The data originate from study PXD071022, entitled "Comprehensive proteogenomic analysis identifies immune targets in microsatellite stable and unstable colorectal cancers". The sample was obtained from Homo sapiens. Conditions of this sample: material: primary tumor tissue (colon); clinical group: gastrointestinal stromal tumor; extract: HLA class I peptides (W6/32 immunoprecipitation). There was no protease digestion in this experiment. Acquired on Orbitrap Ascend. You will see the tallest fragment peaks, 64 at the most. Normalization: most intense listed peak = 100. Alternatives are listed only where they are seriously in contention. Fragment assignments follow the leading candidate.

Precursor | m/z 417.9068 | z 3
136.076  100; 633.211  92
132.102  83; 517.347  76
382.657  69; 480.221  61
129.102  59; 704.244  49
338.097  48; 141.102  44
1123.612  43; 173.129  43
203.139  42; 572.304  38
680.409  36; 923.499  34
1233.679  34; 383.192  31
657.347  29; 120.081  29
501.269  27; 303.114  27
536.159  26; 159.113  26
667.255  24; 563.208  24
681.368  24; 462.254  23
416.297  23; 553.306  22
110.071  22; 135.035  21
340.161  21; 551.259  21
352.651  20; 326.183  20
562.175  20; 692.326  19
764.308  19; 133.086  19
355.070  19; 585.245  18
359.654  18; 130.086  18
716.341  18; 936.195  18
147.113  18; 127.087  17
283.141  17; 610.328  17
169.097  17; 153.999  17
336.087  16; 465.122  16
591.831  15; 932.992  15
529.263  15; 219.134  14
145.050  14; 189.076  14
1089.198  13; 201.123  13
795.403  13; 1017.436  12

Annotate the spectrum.
147.113 [y_1] | 416.297 [y_3] | 517.347 [y_4] | 680.409 [y_5] | 923.499 [y_8] | 462.254 [y_8 2+] | 1123.612 [y_10] | 501.269 [b_5] | 572.304 [b_6] | 553.306 [b_10 2+] | 129.102 [y_1-H2O] | 130.086 [y_1-NH3] | 136.076 [imm Y]

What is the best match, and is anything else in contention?
KSIDGAYTIRK
Match confidence: firm, 99%
Not ruled out: -

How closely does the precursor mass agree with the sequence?
+0.2 ppm, based on a calculated m/z of 417.9067.

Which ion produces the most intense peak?
Identity of m/z 136.076: imm Y - the immonium ion of tyrosine.

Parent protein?
Vascular cell adhesion protein 1 (VCAM1, P19320), residues 647 to 657.

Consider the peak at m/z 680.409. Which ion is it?
m/z 680.409 is y_5: the last 5 residues (YTIRK), charge 1+.